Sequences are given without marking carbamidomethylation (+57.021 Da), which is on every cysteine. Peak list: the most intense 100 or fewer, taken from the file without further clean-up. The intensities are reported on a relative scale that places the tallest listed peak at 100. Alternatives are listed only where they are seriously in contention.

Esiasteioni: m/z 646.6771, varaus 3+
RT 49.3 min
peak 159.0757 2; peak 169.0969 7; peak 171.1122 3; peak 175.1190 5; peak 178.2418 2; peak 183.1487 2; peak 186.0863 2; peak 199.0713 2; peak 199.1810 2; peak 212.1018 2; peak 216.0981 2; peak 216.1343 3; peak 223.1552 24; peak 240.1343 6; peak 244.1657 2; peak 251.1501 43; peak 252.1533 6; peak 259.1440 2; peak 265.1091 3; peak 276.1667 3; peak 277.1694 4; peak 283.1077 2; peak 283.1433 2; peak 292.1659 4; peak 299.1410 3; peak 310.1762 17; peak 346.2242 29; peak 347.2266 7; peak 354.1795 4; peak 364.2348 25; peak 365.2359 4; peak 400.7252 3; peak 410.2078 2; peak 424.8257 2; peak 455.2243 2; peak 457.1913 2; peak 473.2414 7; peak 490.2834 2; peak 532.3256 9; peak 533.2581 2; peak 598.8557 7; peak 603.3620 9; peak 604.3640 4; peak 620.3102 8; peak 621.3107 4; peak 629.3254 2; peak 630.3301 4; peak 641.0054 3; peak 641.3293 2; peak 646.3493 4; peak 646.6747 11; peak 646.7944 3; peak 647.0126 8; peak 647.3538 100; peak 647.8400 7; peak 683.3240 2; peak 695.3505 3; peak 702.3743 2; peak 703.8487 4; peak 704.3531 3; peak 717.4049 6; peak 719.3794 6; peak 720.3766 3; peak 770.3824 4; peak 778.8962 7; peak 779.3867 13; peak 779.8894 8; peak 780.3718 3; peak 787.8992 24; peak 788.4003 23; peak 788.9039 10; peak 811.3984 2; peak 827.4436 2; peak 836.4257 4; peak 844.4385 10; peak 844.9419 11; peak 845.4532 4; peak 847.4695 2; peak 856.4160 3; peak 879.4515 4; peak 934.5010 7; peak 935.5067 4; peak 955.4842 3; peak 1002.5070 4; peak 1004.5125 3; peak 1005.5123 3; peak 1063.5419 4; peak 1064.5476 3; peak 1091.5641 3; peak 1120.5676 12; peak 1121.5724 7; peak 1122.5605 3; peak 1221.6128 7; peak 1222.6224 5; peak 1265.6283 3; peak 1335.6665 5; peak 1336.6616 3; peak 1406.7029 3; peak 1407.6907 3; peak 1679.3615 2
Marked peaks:
y2+ +YK	310.1762
y3+ +Y	473.2414
y4+ +F	620.3102
y5+ +V	719.3794
y6+ +K	847.4695
y7+ +S	934.5010
y8+ +E	1063.5419
y9+ +G	1120.5676
y10+ +T	1221.6128
y11+ +N	1335.6665
y12+ +A	1406.7029
y12++	703.8487
y14++ +PA	787.8992
y15++ +I	844.4385
b2+ +HL	251.1501
b3+ +I	364.2348
b5+ +PA	532.3256
b6+ +A	603.3620
b7+ +N	717.4049
b10+ +TGE	1004.5125
b11+ +S	1091.5641
y2-H2O+	292.1659
y12-NH3++	695.3505
y14-H2O++	778.8962
y14-NH3++	779.3867
b3-H2O+	346.2242
b8-H2O++	400.7252
a2+	223.1552
precursor-NH3+++	641.0054
precursor+++	646.6747
internal-TG	159.0757
internal-PA	169.0969
internal-AN	186.0863
internal-NT	216.0981
internal-SK	216.1343
internal-PAA	240.1343
internal-PAAN	354.1795
internal-VFY	410.2078
internal-PAANT	455.2243
b2+ M+1	252.1533
b3-H2O+ M+1	347.2266
b3+ M+1	365.2359
b6+ M+1	604.3640
y4+ M+1	621.3107
precursor+++ M+1	647.0126
y12++ M+1	704.3531
y5+ M+1	720.3766
y14-NH3++ M+1	779.8894
y14++ M+1	788.4003
y14++ M+2	788.9039
y15++ M+1	844.9419
y7+ M+1	935.5067
b10+ M+1	1005.5123
y8+ M+1	1064.5476
y9+ M+1	1121.5724
y10+ M+1	1222.6224
y11+ M+1	1336.6616
Assignment: HLIPAANTGESKVFYYK (confident)
Formula: C91H136N22O25; Precursor mass error: +2.5 ppm; Intensity explained: 67%; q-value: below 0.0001; Source protein: 14-3-3 protein epsilon (Ywhae, P62259); Residues: 107-123; Species: Mus musculus; Order taken from the database: H1-L2, P4-A5, Y16-K17

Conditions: The sample material stems from Mus musculus. Conditions of this sample: strain: C57; material: sensorimotor cortex homogenate; treatment: alpha-synuclein preformed fibrils; time: 3 months post-injection; extract: phosphopeptide enrichment (PolyMAC). Protein digestion was performed with trypsin. Spectra were acquired by HCD fragmentation; the instrument was Orbitrap Fusion Lumos.